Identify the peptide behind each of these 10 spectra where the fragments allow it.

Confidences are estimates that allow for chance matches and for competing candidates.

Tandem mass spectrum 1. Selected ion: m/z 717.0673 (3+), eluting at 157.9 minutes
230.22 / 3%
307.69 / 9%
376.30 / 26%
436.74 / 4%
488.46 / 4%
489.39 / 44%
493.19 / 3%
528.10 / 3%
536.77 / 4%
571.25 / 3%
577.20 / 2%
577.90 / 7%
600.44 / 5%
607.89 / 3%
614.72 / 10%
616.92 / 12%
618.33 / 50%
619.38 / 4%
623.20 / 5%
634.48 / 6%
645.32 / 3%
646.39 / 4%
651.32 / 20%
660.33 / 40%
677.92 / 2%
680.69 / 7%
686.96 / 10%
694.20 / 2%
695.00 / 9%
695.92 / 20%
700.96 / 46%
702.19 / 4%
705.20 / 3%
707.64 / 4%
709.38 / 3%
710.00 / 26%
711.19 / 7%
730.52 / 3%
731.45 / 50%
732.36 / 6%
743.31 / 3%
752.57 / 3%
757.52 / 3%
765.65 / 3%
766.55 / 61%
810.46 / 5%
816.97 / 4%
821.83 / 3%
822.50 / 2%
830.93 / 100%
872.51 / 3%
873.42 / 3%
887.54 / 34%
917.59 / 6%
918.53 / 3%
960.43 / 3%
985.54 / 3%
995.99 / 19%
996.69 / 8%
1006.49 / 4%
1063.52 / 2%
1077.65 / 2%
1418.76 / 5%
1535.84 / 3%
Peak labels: 307.69: b3++, 376.30: y1, 436.74: b5++, 489.39: y2, 536.77: b7++, 600.44: y3-H2O, 616.92: b8++, 618.33: y3, 619.38: y3 isotope, 651.32: b9-H2O++, 660.33: b9++, 695.00: y10-H2O++, 700.96: b10-H2O++, 710.00: b10++, 731.45: y4, 732.36: y4 isotope, 743.31: b4, 766.55: b11++, 830.93: b12++, 872.51: b5, 887.54: b13++, 917.59: y6, 918.53: y6 isotope, 985.54: b6, 1077.65: y7, 1418.76: b10, 1535.84: y11
Assignment: (+229.16)-IRDEELSC(+57.02)SVLELK(+229.16)
Assignment confidence: 99%
Formula: C87[13C]8H163N21[15N]2O30S

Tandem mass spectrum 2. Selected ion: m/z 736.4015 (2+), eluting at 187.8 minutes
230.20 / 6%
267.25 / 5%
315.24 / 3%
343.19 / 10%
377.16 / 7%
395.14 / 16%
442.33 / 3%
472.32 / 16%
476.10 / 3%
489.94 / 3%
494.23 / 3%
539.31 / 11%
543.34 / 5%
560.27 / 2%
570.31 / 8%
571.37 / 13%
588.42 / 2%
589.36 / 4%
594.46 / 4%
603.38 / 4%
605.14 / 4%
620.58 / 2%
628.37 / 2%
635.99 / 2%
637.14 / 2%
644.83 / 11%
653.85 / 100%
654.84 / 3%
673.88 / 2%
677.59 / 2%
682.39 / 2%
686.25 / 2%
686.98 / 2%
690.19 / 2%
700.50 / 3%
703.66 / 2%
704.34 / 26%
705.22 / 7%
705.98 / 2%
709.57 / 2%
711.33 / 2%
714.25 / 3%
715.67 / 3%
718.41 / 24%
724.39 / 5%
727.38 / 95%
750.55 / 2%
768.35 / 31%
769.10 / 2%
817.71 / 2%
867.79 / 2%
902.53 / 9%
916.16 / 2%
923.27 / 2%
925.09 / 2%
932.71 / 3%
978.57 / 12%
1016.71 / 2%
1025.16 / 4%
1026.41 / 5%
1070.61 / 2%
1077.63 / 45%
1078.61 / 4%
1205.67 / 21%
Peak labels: 267.25: y2, 377.16: y3-H2O, 395.14: y3, 494.23: y4, 570.31: b4, 589.36: y5-H2O, 704.34: y6, 705.22: y6 isotope, 727.38: precursor-H2O++, 768.35: b6, 902.53: y8, 978.57: b8, 1077.63: b9, 1078.61: b9 isotope, 1205.67: b10
Assignment: (+229.16)-GGPEPTPLVQTF
Assignment confidence: 90%
Formula: C65[13C]4H107N14[15N]O20

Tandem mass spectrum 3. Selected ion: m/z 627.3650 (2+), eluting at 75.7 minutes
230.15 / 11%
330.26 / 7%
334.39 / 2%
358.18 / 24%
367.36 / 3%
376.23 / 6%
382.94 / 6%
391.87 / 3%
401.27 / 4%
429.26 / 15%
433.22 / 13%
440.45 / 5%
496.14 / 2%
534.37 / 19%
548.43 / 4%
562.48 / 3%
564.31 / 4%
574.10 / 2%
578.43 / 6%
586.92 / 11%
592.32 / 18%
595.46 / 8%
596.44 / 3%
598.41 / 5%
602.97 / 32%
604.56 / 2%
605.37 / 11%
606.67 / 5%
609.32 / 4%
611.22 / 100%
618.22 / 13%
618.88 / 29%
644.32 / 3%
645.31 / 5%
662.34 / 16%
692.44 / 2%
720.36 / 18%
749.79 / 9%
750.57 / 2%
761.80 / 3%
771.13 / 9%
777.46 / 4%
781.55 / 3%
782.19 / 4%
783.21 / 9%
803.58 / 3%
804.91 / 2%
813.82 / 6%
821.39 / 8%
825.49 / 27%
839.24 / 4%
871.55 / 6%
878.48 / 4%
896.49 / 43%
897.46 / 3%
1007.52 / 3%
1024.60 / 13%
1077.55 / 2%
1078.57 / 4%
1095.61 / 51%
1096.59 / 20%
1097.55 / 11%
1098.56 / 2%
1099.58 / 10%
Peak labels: 330.26: a1, 358.18: b1, 376.23: y1, 401.27: a2, 429.26: b2, 433.22: y2, 534.37: y3, 564.31: a3, 592.32: b3, 618.22: precursor-H2O++, 644.32: y4-H2O, 645.31: y4-NH3, 662.34: y4, 692.44: a4, 720.36: b4, 821.39: b5, 825.49: y5, 896.49: y6, 897.46: y6 isotope
Assignment: (+229.16)-QAYQTGK(+229.16)
Assignment confidence: 99%
Formula: C50[13C]8H94N12[15N]2O16

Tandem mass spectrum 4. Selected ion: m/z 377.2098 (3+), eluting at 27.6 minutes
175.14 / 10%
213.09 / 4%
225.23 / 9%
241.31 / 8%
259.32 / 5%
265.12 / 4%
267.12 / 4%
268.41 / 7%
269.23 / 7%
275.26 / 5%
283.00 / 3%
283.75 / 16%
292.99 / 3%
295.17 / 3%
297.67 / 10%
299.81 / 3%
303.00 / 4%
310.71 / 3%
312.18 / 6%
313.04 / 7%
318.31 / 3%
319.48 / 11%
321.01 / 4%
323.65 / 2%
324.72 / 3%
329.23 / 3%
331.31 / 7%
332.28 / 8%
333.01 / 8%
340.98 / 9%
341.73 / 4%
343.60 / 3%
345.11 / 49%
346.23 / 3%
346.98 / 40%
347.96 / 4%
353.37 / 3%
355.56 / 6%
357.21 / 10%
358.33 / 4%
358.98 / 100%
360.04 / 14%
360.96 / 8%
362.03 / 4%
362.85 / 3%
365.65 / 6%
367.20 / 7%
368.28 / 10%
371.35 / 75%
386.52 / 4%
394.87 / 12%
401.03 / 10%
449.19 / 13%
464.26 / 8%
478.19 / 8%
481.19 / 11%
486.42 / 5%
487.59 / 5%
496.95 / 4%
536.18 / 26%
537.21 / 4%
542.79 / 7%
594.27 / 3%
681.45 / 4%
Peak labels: 175.14: y1, 225.23: y3++, 241.31: b2++, 297.67: b3++, 312.18: y2, 319.48: b6+++, 332.28: b4-H2O++, 367.20: b1, 371.35: precursor-H2O+++, 449.19: y3, 464.26: b2-NH3, 478.19: b6++, 481.19: b2, 536.18: y4, 537.21: y4 isotope, 594.27: b3, 681.45: b4
Assignment: (+229.16)-HNLSHHR
Assignment confidence: 98%
Formula: C45[13C]4H77N18[15N]O12

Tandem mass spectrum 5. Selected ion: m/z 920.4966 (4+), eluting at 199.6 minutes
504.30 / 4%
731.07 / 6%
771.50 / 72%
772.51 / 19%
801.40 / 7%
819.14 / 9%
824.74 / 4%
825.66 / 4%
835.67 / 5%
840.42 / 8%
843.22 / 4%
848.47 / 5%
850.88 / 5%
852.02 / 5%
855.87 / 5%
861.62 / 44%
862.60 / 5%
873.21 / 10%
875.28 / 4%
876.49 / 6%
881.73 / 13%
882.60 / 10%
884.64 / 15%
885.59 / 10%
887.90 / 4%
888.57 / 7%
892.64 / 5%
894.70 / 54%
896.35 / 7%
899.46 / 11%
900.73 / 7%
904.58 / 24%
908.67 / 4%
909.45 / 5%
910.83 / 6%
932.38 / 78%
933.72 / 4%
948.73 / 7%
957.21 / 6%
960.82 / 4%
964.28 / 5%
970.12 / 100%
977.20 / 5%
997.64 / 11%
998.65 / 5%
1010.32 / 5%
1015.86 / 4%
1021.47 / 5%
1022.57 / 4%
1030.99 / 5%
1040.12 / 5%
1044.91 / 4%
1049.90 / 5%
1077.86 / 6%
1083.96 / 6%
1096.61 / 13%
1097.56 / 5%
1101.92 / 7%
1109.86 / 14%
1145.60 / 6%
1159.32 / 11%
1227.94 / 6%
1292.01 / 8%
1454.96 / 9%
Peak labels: 771.50: y5, 772.51: y5 isotope, 819.14: b21+++, 848.47: b6, 861.62: y22+++ or b22+++, 881.73: b14++, 884.64: y6, 885.59: y6 isotope, 894.70: b23+++, 932.38: b24+++ or b7-NH3, 970.12: b25+++, 997.64: y7, 998.65: y7 isotope, 1083.96: y18++, 1096.61: b8 or y8, 1109.86: b19++, 1159.32: b20++
Assignment: (+229.16)-SQSSNDTFPTAM(+15.99)HIAAALEVHQVLLPGLQK(+229.16) isolated at M+1
Assignment confidence: 98%
Formula: C157[13C]8H267N41[15N]2O49S

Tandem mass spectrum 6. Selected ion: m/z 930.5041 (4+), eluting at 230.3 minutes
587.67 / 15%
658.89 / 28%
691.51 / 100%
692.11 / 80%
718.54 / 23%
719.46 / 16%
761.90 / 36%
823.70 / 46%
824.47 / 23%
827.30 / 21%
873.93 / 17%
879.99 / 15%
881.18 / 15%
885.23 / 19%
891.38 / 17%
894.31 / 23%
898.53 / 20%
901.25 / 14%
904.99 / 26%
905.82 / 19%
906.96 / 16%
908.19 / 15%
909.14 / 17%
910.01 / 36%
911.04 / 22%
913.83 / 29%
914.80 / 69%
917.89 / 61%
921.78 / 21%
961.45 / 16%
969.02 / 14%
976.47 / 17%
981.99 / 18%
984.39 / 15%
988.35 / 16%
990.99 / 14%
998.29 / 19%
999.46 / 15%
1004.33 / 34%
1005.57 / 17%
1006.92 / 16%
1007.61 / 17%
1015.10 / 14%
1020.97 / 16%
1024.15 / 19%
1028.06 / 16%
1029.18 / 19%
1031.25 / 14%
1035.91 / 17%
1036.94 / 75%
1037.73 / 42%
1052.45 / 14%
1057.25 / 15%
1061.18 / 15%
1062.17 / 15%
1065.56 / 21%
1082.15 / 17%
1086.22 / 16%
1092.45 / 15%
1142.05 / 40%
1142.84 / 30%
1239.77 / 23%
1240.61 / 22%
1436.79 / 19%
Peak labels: no ion series assigned
Assignment: unknown

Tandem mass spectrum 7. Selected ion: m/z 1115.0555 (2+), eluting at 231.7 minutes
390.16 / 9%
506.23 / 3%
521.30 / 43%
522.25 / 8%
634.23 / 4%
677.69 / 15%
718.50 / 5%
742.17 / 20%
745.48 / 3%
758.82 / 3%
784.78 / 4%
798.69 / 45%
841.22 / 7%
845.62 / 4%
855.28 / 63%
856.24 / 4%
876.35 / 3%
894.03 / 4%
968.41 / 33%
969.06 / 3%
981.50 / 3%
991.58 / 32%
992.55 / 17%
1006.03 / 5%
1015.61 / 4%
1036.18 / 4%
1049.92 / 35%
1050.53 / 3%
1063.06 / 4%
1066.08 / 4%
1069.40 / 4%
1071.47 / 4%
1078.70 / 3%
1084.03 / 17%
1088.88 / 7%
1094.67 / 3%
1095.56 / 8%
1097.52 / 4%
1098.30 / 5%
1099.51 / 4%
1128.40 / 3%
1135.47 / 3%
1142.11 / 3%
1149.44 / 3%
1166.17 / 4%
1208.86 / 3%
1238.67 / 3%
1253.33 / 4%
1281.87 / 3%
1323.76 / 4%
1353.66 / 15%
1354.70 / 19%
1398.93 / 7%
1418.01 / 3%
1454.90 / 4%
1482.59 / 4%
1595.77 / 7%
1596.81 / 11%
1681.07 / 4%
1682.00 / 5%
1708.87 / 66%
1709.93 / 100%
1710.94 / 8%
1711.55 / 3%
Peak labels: 521.30: y4, 522.25: y4 isotope, 634.23: y5, 677.69: b9++, 742.17: b10++, 745.48: b4, 798.69: b11++, 855.28: b12++, 968.41: b14++, 991.58: b6 or y8, 1049.92: b15++, 1050.53: a7, 1078.70: b7, 1353.66: b9 or y11, 1482.59: b10, 1595.77: b11, 1708.87: b12
Assignment: (+229.16)-RVFIMDSC(+57.02)DELIPEYL
Assignment confidence: 99%
Formula: C97[13C]4H158N21[15N]O30S2

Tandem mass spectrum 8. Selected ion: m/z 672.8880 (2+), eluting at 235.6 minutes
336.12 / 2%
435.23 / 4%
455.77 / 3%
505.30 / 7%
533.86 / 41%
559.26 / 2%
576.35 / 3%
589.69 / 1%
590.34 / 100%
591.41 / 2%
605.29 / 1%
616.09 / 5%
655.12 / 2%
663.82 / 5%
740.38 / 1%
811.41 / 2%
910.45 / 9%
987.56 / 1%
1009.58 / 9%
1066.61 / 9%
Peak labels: 336.12: y3, 435.23: y4, 663.82: precursor-H2O++, 740.38: b5, 811.41: b6, 910.45: b7, 1009.58: b8, 1066.61: b9
Assignment: (+229.16)-QPDGIAVVGIF
Assignment confidence: 99%
Formula: C60[13C]4H102N13[15N]O17

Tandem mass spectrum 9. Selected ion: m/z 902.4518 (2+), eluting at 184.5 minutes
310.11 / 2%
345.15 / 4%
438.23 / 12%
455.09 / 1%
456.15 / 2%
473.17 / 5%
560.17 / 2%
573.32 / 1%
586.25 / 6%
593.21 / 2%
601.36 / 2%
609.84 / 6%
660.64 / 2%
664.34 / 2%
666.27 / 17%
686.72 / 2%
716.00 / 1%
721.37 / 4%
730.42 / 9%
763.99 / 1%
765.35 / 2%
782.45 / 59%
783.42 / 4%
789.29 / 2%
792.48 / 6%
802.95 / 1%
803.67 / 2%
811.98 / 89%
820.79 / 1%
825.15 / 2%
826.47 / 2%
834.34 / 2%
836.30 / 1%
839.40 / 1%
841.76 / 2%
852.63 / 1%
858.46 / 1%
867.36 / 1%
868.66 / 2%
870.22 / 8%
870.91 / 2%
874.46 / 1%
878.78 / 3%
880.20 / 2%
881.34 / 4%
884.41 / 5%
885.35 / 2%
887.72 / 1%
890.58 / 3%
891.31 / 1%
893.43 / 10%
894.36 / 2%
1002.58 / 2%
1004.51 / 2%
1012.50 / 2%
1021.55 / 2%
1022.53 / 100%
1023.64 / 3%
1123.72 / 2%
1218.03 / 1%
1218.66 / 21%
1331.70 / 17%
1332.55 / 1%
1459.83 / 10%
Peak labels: 345.15: y2, 473.17: y3, 586.25: y4, 593.21: b3, 664.34: b4, 782.45: y6, 783.42: y6 isotope, 792.48: b5, 1012.50: y8, 1022.53: b7, 1023.64: b7 isotope, 1218.66: b9, 1331.70: b10, 1332.55: b10 isotope, 1459.83: b11
Assignment: (+229.16)-AYEAQTEPVLQYY
Assignment confidence: 99%
Formula: C81[13C]4H123N16[15N]O26

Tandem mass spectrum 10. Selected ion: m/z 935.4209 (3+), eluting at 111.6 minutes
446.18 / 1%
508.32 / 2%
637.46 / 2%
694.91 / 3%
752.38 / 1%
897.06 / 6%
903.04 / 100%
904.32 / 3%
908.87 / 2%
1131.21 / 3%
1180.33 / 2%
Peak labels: 446.18: y4, 694.91: y10++, 903.04: precursor-H3PO4+++, 1131.21: b16-H3PO4++
Assignment: (+229.16)-EGEEPTVYS(+79.97)DDEEPK(+229.16)DEAAR
Assignment confidence: 55%
Also possible: (+229.16)-EGEEPT(+79.97)VYSDDEEPK(+229.16)DEAAR, 20%; (+229.16)-EGEEPTVY(+79.97)SDDEEPK(+229.16)DEAAR, 5%; another sequence or form, 20%

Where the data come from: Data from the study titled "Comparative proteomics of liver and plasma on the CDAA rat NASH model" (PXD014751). The sample under study is from Rattus norvegicus. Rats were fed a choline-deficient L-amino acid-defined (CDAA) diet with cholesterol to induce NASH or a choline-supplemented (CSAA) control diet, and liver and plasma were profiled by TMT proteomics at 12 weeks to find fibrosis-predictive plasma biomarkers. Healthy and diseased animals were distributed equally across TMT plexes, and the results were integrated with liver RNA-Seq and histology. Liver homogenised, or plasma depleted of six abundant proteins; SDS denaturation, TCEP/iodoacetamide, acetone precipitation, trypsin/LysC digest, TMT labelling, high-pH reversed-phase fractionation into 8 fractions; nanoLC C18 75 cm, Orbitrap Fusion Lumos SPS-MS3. Experimental condition: strain: Han Wistar (RjHan:WI); time: 12 weeks on diet; diet: CDAA and CSAA animals mixed in one TMT plex. Protease: trypsin. MS/MS on Orbitrap Fusion Lumos, fragmentation by CID. The fragment scans are low resolution (about ±0.5 m/z).